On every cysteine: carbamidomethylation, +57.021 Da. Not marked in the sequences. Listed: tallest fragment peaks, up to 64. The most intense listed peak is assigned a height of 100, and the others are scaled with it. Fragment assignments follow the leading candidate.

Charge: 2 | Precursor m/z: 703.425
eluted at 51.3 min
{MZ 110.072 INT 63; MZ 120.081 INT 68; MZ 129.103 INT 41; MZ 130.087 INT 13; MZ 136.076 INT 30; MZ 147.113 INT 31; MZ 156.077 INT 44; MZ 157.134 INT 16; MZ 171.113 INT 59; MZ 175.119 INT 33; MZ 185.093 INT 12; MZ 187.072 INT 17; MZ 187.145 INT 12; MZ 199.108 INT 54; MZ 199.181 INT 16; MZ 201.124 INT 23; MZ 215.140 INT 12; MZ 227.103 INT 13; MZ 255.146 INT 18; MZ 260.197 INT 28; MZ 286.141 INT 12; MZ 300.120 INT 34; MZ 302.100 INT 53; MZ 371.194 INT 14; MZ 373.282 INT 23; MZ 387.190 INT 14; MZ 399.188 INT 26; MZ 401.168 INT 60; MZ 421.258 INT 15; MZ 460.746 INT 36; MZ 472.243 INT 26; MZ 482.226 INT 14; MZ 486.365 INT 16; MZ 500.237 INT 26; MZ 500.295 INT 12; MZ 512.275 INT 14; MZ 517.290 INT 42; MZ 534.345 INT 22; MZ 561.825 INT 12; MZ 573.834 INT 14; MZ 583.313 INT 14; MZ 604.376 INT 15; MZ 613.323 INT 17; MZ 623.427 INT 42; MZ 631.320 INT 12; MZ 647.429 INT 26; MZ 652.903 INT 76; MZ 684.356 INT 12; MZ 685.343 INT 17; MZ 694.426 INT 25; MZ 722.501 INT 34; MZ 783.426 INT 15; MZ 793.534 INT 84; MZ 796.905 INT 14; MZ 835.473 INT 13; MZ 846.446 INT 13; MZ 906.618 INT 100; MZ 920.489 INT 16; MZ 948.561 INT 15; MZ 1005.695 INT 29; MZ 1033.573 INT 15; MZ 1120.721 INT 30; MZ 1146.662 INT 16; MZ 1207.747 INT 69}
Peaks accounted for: 147.113: y1, 260.197: y2, 373.282: y3, 486.365: y4, 623.427: y5, 722.501: y6, 793.534: y7, 906.618: y8, 1005.695: y9, 1120.721: y10, 1207.747: y11, 604.376: y11(2+), 652.903: y12(2+), 199.108: b2, 286.141: b3, 401.168: b4, 500.237: b5, 613.323: b6, 684.356: b7, 783.426: b8, 920.489: b9, 460.746: b9(2+), 1033.573: b10, 517.290: b10(2+), 1146.662: b11, 573.834: b11(2+), 129.103: y1-18, 130.087: y1-17, 482.226: b5-18, 171.113: a2, 472.243: a5, 694.426: precursor-18(2+), 185.093: internal PS, 300.120: internal PSD, 399.188: internal PSDV, 421.258: internal LAVH, 512.275: internal PSDVL, 583.313: internal PSDVLA, 110.072: imm. H
Peptide call: TPSDVLAVHLLLK
How sure: confident
Other possibilities: none found
Mods: none | Calculated mass: 1404.8341 Da | Explained intensity: 70% | Order not fixed by the main ion series: none

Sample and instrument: For digestion, trypsin was used. Peptides were fragmented with HCD and the spectra were recorded on Orbitrap Fusion Lumos.